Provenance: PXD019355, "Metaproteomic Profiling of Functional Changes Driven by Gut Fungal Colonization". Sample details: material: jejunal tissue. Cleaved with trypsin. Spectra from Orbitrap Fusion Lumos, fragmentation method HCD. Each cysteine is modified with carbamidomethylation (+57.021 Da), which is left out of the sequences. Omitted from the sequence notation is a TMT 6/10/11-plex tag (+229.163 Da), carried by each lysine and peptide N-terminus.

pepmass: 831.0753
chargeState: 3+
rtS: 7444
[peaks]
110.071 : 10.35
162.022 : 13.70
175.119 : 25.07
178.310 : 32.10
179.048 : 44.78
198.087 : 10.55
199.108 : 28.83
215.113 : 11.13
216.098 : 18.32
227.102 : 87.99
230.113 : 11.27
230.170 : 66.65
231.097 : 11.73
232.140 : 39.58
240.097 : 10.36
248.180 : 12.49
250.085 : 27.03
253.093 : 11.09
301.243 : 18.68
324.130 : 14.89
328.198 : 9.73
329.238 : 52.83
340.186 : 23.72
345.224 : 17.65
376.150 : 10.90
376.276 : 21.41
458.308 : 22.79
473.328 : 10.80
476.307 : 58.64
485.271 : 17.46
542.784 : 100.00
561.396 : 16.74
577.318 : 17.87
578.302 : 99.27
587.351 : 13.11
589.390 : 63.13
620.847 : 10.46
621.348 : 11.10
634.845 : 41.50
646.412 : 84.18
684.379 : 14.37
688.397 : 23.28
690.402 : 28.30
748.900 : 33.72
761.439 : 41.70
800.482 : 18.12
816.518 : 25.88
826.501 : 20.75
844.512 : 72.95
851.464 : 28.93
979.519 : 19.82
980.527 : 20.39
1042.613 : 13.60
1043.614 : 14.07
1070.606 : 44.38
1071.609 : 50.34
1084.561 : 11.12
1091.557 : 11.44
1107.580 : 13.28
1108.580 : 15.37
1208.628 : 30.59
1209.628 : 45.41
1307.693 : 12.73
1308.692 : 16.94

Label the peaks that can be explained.
y1 +C at 179.05; y2 +A at 250.09; b3 +FEA at 577.32; b4 +L at 690.40; b5 +A at 761.44; b7++ +AH at 485.27; b8 +D at 1084.56; b8++ at 542.78; b9++ +A at 578.30; b10++ +L at 634.85; b11++ +V at 684.38; b12++ +E at 748.90; internal SGA-H2O at 198.09; internal SGA at 216.10; internal AHD at 324.13; imm. H at 110.07; cleaved tag at 230.17

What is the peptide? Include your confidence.
FEALAAHDALVELSGAMNTAAC
Confidence: 99%
Other contenders: n/a

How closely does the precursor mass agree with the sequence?
-1.8 ppm, based on a calculated m/z of 831.0768.